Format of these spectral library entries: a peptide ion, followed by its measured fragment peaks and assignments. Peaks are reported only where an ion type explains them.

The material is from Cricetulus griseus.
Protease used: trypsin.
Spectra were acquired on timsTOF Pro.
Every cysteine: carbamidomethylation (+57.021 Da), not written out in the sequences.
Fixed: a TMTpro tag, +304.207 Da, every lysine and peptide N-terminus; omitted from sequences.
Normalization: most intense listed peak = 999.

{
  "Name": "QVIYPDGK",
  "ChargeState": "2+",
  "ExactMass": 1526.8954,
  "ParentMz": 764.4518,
  "ms2": [[136.074, 56, "imm. Y"], [405.275, 12, "a1"], [433.274, 66, "b1"], [504.347, 35, "a2"], [508.337, 46, "y2"], [532.338, 149, "b2"], [617.429, 22, "a3"], [645.425, 217, "b3"], [702.408, 18, "y4-18"], [720.418, 314, "y4"], [755.458, 28, "prec-18(2+)"], [808.483, 150, "b4"], [883.482, 123, "y5"], [996.561, 13, "y6"], [1020.575, 14, "b6"], [1527.900, 999, "prec"]]
}
Certainty: 98%